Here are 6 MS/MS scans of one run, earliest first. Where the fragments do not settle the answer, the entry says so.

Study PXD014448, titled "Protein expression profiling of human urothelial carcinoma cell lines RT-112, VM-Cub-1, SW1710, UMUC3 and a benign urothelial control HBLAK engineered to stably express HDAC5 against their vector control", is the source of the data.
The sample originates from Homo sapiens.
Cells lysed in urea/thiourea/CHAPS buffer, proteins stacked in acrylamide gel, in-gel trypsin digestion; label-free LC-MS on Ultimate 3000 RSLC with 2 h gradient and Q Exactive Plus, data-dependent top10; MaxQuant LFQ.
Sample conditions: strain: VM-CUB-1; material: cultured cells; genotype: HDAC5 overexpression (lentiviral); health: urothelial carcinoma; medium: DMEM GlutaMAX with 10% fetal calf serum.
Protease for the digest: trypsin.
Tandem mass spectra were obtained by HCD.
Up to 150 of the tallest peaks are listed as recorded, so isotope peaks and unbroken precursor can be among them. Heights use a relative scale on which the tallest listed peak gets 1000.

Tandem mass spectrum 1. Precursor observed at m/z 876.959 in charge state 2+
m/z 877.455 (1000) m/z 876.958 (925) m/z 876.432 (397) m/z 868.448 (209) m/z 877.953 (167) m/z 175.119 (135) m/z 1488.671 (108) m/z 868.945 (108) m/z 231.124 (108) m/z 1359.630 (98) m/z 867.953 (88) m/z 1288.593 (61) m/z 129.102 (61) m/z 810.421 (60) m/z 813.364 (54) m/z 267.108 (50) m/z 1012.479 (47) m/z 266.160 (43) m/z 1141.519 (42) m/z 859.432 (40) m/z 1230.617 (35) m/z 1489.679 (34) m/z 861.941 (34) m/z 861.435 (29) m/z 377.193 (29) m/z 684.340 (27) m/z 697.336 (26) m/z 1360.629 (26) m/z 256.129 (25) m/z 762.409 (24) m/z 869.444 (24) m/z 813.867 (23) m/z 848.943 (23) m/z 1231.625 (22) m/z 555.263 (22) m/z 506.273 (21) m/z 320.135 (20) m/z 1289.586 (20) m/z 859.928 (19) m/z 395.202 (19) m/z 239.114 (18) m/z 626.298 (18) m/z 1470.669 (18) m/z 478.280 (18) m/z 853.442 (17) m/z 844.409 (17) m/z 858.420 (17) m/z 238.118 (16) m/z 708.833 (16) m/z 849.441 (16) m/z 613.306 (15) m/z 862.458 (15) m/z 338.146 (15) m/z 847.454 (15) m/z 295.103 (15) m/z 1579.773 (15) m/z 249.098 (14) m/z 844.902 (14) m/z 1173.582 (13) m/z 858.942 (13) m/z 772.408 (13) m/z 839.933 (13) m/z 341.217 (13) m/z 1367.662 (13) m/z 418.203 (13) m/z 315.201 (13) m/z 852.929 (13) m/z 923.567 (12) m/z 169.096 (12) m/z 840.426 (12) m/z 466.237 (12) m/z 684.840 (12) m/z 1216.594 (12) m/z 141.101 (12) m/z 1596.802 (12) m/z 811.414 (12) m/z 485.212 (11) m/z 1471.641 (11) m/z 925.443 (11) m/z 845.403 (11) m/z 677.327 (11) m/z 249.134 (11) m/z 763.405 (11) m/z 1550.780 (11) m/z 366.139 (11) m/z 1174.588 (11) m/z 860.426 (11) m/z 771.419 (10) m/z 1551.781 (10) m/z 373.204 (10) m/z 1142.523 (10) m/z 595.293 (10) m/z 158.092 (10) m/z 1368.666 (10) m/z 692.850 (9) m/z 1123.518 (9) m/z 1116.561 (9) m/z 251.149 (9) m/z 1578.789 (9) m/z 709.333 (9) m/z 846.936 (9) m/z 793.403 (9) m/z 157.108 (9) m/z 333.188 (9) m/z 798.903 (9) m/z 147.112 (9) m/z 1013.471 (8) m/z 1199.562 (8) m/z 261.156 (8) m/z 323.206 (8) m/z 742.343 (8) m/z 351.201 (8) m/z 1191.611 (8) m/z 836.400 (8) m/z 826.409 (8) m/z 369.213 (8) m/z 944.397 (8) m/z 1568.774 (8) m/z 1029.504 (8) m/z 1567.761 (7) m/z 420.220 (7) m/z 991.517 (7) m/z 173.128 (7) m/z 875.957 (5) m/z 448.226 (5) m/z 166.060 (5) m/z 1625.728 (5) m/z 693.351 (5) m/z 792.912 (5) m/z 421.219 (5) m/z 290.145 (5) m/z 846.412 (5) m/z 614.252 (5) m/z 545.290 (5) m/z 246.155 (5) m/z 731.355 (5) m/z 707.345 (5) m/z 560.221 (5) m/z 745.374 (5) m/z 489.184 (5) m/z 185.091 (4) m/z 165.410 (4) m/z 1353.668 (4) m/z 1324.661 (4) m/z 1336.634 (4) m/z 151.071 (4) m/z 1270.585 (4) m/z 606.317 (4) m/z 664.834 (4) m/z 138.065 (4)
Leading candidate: APSIHGGSGGR[Methyl]GVSVSSAR
Probability: 35%
Annotated peaks: 141.101 a2 | 157.108 y1-H2O | 158.092 y1-NH3 | 169.096 b2 | 175.119 y1 | 238.118 b3-H2O | 246.155 y2 | 256.129 b3 | 333.188 y3 | 341.217 a4 | 351.201 b4-H2O | 369.213 b4 | 395.202 internal SIHG | 420.220 y4 | 478.280 a5 | 506.273 b5 | 606.317 y6 | 684.340 y15-NH3^2+ | 684.840 y15-NH3^2+ M+1 | 692.850 y15^2+ | 693.351 y15^2+ M+1 | 707.345 b8 | 762.409 y8 | 763.405 y8 M+1 | 792.912 y17^2+ | 867.953 precursor-H2O^2+ | 868.448 precursor-NH3^2+ | 868.945 precursor-NH3^2+ M+1 | 869.444 precursor-NH3^2+ M+2 | 876.958 precursor^2+ | 877.455 precursor^2+ M+1 | 877.953 precursor^2+ M+2 | 1230.617 y14-NH3 | 1231.625 y14-NH3 M+1 | 1578.789 b18

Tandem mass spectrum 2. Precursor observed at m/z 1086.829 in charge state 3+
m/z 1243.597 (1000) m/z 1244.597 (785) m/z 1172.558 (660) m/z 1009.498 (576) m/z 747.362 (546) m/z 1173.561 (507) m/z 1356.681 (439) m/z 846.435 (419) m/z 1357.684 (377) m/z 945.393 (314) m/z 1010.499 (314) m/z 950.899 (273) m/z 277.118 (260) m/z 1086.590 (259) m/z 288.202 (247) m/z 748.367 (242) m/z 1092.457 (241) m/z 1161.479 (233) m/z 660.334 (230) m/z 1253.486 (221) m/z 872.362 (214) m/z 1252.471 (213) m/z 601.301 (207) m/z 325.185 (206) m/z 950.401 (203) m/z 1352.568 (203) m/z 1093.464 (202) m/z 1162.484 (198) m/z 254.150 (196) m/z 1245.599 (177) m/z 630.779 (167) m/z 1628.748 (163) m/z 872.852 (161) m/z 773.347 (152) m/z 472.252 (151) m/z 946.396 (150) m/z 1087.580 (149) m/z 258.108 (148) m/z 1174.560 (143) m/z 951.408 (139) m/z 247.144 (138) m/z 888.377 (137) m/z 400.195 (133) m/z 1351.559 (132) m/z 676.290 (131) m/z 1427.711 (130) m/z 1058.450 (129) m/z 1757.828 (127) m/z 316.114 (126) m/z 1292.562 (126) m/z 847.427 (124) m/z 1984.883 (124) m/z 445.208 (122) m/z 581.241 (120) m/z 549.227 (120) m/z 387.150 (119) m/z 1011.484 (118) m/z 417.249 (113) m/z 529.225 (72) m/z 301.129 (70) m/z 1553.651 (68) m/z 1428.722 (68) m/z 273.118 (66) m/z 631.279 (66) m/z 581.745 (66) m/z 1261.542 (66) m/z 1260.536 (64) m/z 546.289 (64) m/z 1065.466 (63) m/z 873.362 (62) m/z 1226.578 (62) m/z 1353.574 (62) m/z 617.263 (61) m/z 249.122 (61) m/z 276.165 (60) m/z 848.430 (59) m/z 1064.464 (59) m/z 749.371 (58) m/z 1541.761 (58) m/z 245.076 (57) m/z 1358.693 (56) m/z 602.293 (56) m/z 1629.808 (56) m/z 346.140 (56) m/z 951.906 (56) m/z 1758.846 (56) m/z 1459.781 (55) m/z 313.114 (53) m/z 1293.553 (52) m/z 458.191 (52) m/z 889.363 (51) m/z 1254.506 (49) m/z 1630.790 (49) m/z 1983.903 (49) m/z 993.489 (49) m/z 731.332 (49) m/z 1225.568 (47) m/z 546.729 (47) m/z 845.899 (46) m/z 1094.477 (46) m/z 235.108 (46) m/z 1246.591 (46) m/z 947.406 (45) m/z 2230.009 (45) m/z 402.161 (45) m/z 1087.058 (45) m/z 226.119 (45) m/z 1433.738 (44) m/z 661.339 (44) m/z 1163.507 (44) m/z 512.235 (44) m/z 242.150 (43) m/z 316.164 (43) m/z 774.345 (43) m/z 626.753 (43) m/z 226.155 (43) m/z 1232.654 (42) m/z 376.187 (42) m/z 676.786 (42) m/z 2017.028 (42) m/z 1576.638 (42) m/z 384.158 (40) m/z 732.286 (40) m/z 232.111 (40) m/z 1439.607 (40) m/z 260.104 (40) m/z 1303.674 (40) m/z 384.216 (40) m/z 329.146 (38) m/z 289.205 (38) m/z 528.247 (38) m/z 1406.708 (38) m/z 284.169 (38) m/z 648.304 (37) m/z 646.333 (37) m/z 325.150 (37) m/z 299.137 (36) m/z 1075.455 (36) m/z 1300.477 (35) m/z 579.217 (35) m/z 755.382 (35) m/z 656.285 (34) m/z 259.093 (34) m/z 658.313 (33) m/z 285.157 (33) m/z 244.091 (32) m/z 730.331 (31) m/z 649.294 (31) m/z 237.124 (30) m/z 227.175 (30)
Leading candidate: AADEAAVN[Deamidated]WVFVTDTLNFSFWSEQDEHK via the M+1 peak
Probability: 75%
Also possible: AADEAAVNWVFVTDTLNFSFWSEQDEHK via the M+2 peak, 10%
The extra dalton could be deamidation or an isotope peak.
Taxon: Homo sapiens
Annotated peaks, assuming the first: 258.108 b3 | 284.169 y2 | 387.150 b4 | 458.191 b5 | 528.247 y4 | 529.225 b6 | 872.362 y7 | 873.362 y7 M+1 | 1058.450 y8 | 1292.562 y10 | 1439.607 y11 | 1553.651 y12 | 1983.903 y16 | 2230.009 y18

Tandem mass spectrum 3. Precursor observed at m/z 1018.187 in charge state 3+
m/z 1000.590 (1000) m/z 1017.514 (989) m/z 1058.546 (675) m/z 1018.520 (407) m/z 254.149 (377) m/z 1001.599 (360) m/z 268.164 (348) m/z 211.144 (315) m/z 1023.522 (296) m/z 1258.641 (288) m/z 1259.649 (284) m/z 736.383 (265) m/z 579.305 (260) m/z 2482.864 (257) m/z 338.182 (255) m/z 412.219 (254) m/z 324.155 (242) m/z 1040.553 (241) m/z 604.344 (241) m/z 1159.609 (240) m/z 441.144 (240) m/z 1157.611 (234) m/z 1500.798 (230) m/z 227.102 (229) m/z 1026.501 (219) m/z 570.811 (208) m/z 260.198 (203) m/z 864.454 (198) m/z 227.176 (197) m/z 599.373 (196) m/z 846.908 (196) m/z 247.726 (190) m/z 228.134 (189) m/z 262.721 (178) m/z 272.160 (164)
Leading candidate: FPTNVDLAISVAYC[Carbamidomethyl]LQTVTEDNPELLK via the M+2 peak
Probability: 60%
Annotated peaks: 254.149 internal AIS-H2O | 260.198 y2 | 272.160 internal AIS | 412.219 internal PTNV | 579.305 y10^2+ | 599.373 y5 | 1017.514 precursor^3+ | 1040.553 b10-H2O | 1058.546 b10 | 1157.611 b11 | 1258.641 y11 | 1259.649 y11 M+1

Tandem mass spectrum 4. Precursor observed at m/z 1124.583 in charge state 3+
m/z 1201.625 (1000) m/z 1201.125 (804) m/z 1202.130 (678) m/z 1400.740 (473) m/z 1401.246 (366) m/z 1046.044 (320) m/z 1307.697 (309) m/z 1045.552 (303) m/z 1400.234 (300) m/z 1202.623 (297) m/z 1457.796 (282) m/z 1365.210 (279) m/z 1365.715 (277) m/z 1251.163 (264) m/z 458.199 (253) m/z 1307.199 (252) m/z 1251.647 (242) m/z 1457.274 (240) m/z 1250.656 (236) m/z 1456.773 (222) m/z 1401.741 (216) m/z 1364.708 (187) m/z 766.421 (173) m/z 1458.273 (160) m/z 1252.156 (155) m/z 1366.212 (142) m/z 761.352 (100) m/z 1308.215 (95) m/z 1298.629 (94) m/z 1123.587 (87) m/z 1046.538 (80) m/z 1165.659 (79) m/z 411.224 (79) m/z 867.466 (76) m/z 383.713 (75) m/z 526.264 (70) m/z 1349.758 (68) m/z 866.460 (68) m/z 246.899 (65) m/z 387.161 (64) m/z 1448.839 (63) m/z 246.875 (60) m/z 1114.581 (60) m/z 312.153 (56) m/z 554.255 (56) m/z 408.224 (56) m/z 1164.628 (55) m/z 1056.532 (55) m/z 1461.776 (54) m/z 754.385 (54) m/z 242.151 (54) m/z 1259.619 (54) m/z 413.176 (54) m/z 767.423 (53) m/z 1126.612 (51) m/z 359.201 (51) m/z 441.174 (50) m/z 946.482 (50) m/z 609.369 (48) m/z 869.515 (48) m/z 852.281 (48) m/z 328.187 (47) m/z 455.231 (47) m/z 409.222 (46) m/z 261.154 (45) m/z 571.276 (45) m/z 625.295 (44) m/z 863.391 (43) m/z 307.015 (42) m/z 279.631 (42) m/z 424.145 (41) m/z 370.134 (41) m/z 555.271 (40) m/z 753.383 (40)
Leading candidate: ASNNALADLVPVDVVVNMSLAAAWYSGVNRPR via the M+2 peak
Probability: 90%
Calculated mass: 3368.7299 Da
Bonds covered: 9 of 31
Taxon: Homo sapiens
Annotated peaks: 312.153 internal PVD | 328.187 internal DLV | 370.134 b4-NH3 | 387.161 b4 | 411.224 internal VPVD | 441.174 b5-NH3 | 458.199 b5 | 554.255 b6-NH3 | 571.276 b6 | 625.295 b7-NH3 | 946.482 y17^2+ | 1045.552 y19^2+ | 1201.125 y22^2+ | 1201.625 y22^2+ M+1 | 1202.130 y22^2+ M+2 | 1202.623 y22^2+ M+3 | 1250.656 y23^2+ | 1251.163 y23^2+ M+1 | 1259.619 y11-NH3 | 1307.199 y24^2+ | 1307.697 y24^2+ M+1 | 1364.708 y25^2+ | 1365.210 y25^2+ M+1 | 1365.715 y25^2+ M+2 | 1366.212 y25^2+ M+3 | 1400.234 y26^2+ | 1400.740 y26^2+ M+1 | 1401.246 y26^2+ M+2 | 1401.741 y26^2+ M+3 | 1456.773 y27^2+ | 1457.274 y27^2+ M+1

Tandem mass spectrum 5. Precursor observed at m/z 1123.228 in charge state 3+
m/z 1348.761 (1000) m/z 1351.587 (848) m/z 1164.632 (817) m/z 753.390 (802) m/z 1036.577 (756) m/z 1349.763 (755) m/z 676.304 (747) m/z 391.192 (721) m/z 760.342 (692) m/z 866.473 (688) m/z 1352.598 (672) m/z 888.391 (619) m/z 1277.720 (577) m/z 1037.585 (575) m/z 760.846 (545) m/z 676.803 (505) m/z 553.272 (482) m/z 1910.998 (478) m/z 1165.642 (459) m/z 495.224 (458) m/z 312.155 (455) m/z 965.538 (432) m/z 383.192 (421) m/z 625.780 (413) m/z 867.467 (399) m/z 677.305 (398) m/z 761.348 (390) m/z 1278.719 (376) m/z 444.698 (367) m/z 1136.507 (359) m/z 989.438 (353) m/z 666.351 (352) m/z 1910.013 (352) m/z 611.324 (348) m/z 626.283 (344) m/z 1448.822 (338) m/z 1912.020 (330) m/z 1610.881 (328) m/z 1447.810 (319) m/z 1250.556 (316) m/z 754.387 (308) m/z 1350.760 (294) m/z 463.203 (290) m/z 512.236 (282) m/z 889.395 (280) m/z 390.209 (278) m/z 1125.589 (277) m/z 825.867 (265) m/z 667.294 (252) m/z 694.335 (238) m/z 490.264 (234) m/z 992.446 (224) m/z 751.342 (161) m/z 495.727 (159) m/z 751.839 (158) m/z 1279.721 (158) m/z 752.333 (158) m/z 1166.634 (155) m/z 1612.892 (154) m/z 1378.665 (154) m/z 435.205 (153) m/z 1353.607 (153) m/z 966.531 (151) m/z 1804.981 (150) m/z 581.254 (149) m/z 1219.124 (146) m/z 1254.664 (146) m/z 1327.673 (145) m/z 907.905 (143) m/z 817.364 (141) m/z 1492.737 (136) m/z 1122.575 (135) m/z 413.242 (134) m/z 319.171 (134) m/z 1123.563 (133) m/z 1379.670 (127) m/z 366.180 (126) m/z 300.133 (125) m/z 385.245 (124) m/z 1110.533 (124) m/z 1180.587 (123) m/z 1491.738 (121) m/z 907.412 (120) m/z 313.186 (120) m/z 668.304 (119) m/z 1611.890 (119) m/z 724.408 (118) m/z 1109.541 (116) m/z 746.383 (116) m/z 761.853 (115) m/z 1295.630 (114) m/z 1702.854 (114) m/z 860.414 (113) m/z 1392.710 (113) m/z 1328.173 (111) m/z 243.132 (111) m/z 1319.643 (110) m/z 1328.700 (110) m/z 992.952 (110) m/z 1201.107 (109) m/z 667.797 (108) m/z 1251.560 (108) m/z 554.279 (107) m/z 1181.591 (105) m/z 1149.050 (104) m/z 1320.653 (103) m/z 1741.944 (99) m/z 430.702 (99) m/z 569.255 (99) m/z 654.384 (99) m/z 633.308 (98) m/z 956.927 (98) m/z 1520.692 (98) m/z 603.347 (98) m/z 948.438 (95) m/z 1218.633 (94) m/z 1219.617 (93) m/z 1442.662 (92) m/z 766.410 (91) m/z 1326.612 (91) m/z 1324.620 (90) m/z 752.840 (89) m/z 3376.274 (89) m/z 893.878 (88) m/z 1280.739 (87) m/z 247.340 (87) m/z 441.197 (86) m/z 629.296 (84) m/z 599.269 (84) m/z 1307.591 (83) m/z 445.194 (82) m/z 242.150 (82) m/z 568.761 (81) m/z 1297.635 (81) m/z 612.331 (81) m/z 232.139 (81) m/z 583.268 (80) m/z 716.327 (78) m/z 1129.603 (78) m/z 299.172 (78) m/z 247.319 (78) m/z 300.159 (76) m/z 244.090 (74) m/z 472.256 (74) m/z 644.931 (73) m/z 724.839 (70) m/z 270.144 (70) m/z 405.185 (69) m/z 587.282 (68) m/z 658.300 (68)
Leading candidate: KMTQIM[Oxidation]FEAFNTPAMYVAIQAVLSLYASGR
Probability: 40%
Also possible: KMTQIMFEAFNTPAM[Oxidation]YVAIQAVLSLYASGR, 40%; KM[Oxidation]TQIMFEAFNTPAMYVAIQAVLSLYASGR, 15%
The doubt is over which residue is modified.
Taxon: Homo sapiens
Annotated peaks, assuming the first: 232.139 y2 | 270.144 internal TPA | 299.172 internal QAV | 313.186 internal AIQ | 319.171 y3 | 366.180 b6-H2O^2+ | 390.209 y4 | 495.224 internal FEAF | 553.272 y5 | 554.279 y5 M+1 | 633.308 internal PAMYVA | 666.351 y6 | 724.408 y14^2+ | 753.390 y7 | 754.387 y7 M+1 | 866.473 y8 | 965.538 y9 | 1036.577 y10 | 1037.585 y10 M+1 | 1164.632 y11 | 1165.642 y11 M+1 | 1277.720 y12 | 1278.719 y12 M+1 | 1279.721 y12 M+2 | 1348.761 y13 | 1349.763 y13 M+1 | 1350.760 y13 M+2 | 1447.810 y14 | 1448.822 y14 M+1 | 1610.881 y15 | 1611.890 y15 M+1 | 1612.892 y15 M+2 | 1741.944 y16 | 1910.013 y18

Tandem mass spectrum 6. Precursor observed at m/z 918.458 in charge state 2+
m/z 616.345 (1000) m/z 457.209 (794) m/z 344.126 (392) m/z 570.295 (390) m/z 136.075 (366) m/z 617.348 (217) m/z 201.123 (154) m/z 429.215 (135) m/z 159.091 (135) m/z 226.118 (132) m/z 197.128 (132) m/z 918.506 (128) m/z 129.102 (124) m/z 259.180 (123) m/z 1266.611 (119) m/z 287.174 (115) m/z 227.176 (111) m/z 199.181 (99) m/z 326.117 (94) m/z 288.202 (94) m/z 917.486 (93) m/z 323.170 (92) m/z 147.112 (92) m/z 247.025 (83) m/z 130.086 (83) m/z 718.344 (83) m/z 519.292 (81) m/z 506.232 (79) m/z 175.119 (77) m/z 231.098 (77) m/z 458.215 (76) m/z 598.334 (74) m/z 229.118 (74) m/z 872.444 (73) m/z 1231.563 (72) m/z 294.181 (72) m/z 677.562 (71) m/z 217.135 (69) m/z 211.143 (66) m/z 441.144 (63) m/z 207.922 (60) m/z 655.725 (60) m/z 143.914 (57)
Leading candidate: C[Pyro-carbamidomethyl]TVLLMLDYQPPQFK
Probability: 70%
Annotated peaks: 129.102 y1-H2O | 130.086 y1-NH3 | 136.075 immonium Y | 147.112 y1 | 199.181 internal LL-CO | 201.123 internal TV | 226.118 internal QP | 227.176 internal LL | 229.118 internal LD | 294.181 y2 | 323.170 internal QPP | 326.117 b3-H2O | 344.126 b3 | 429.215 a4 | 457.209 b4 | 458.215 b4 M+1 | 519.292 y4 | 570.295 b5 | 616.345 y5 | 617.348 y5 M+1 | 1266.611 y10